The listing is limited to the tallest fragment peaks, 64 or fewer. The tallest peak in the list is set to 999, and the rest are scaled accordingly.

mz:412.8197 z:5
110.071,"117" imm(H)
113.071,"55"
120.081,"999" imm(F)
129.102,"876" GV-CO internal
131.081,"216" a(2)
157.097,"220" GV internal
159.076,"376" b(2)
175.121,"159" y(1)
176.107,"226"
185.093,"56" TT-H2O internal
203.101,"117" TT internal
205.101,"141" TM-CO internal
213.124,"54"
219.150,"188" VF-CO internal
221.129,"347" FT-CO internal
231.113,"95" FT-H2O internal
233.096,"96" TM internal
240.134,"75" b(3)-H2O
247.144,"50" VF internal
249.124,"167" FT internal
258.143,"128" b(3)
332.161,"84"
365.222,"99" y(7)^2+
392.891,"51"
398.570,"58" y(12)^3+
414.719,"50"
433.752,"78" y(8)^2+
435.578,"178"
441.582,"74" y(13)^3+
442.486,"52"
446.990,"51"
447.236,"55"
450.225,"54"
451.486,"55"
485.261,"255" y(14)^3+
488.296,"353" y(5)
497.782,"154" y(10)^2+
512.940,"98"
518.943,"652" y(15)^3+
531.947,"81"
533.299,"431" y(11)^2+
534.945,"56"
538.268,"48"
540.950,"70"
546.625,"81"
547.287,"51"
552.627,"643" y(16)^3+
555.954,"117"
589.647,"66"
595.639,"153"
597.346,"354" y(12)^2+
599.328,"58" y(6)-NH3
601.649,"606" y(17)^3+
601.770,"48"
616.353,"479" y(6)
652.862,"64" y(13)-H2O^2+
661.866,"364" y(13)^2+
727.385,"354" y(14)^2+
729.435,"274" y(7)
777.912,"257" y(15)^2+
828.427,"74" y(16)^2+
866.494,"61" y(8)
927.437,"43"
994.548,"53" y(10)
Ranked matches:
* TGVFTTMEKAGAHLQGGAKR, probability 99%
Molecular formula: C88H146N28O27S; Mass error: -0.6 ppm; Cleavages seen: 14 of 19; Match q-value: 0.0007; Species: Homo sapiens; Residues whose order the peaks leave open: T1-G2, G11-A12, G16-K19

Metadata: Organisms in this study: Escherichia coli and Homo sapiens. Conditions of this sample: strain: A549; material: cells. The experiment did not involve protease digestion of the sample. Spectra were recorded on Orbitrap Exploris 480 using HCD fragmentation.